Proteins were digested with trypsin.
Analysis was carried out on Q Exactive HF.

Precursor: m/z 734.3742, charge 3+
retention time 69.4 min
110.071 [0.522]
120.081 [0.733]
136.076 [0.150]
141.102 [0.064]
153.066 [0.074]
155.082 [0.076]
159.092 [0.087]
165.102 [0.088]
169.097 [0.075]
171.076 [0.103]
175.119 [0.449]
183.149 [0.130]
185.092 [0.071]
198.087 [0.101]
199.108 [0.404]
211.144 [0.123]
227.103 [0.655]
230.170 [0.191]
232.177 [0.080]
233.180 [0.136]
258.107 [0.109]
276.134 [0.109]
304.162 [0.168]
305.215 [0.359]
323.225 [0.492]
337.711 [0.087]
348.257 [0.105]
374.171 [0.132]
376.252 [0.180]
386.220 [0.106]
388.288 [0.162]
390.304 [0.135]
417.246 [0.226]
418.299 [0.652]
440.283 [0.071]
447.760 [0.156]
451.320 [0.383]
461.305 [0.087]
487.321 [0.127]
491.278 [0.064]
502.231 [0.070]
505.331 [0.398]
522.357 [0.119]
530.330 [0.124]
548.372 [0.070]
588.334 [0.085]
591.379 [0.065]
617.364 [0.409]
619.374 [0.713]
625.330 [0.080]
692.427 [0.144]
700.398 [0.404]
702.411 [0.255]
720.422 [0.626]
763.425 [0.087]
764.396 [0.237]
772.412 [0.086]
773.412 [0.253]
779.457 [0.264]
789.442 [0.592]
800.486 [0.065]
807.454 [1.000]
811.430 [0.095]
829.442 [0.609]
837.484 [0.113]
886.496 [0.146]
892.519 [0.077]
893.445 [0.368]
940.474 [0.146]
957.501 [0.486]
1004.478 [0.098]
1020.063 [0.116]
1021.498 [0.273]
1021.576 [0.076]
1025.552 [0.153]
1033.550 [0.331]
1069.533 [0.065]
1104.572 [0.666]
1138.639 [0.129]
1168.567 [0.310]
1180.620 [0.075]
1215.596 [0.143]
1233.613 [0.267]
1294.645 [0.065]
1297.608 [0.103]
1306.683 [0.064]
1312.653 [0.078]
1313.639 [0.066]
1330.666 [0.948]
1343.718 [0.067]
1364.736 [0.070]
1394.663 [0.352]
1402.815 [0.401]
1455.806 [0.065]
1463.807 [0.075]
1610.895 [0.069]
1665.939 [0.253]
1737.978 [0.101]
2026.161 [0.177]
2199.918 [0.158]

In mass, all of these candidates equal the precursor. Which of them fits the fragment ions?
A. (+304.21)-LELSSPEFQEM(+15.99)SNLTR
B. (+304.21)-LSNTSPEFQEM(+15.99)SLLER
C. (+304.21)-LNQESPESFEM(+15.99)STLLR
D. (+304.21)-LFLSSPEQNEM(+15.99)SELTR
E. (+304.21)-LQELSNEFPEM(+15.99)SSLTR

(+304.21)-LSNTSPEFQEM(+15.99)SLLER (B).

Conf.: almost certain
Assignments:
| m/z | ion |
|---|---|
| 120.081 | immonium F |
| 175.119 | y1 |
| 185.092 | internal SP |
| 199.108 | internal PE-CO |
| 227.103 | internal PE |
| 258.107 | internal QE |
| 276.134 | internal FQ |
| 304.162 | y2 |
| 305.215 | tag ion |
| 374.171 | internal PEF |
| 390.304 | a1 |
| 417.246 | y3 |
| 418.299 | b1 |
| 487.321 | b2-H2O |
| 502.231 | internal PEFQ |
| 505.331 | b2 |
| 530.330 | y4 |
| 591.379 | a3 |
| 617.364 | y5 |
| 619.374 | b3 |
| 692.427 | a4 |
| 700.398 | y6-CH4SO |
| 702.411 | b4-H2O |
| 720.422 | b4 |
| 764.396 | y6 |
| 779.457 | a5 |
| 789.442 | b5-H2O |
| 807.454 | b5 |
| 829.442 | y7-CH4SO |
| 886.496 | b6-H2O |
| 893.445 | y7 |
| 957.501 | y8-CH4SO |
| 1004.478 | y8-NH3 |
| 1021.498 | y8 |
| 1033.550 | b7 |
| 1104.572 | y9-CH4SO |
| 1168.567 | y9 |
| 1180.620 | b8 |
| 1233.613 | y10-CH4SO |
| 1297.608 | y10 |
| 1330.666 | y11-CH4SO |
| 1394.663 | y11 |